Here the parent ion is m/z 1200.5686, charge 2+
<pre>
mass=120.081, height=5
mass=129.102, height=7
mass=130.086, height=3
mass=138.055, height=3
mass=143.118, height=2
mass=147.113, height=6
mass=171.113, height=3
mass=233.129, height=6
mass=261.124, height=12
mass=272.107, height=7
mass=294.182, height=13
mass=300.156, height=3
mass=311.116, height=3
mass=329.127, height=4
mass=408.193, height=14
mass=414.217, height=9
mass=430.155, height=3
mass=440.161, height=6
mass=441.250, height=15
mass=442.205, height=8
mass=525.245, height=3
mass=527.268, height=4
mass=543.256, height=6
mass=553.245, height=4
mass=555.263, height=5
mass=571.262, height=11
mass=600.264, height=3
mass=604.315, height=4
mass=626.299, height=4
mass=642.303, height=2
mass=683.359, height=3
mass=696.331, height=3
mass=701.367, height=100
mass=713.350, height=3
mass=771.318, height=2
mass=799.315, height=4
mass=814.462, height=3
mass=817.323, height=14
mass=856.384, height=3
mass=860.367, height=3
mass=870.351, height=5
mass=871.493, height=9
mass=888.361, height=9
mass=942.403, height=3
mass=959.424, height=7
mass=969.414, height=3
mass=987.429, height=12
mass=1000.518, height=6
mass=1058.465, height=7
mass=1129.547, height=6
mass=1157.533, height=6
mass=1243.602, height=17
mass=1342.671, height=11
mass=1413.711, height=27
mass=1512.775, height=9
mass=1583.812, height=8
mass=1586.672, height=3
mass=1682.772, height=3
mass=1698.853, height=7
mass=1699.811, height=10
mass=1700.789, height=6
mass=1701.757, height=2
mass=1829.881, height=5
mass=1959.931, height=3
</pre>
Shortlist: {"C[Pyro-carbamidomethyl]KGLEMDAVAVNEEGIPYFFK": "75%"}
Fragment assignments: immonium F (120.081) | y1-18 (129.102) | y1-17 (130.086) | int GL-28 (143.118) | y1 (147.113) | int GL (171.113) | int PY-28 (233.129) | int PY (261.124) | b2 (272.107) | y2 (294.182) | int GLE (300.156) | b3-18 (311.116) | b3 (329.127) | int PYF (408.193) | int NEEG (430.155) | y3 (441.250) | b5-18 (553.245) | int PYFF (555.263) | y4 (604.315) | y5 (701.367) | b7-18 (799.315) | b7 (817.323) | a8 (860.367) | b8-18 (870.351) | b8 (888.361) | b9-18 (969.414) | b9 (987.429) | y8 (1000.518) | b10 (1058.465) | a11 (1129.547) | b11 (1157.533) | y10 (1243.602) | y11 (1342.671) | y12 (1413.711) | y13 (1512.775) | y14 (1583.812) | b15 (1586.672) | y15 (1698.853) | y16 (1829.881)

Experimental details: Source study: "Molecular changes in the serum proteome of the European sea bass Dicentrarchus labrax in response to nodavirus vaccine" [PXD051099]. Sample species: Dicentrarchus labrax. Recorded for this sample: material: blood serum. Peptides were produced with trypsin as the protease. The instrument was Orbitrap Exploris 480.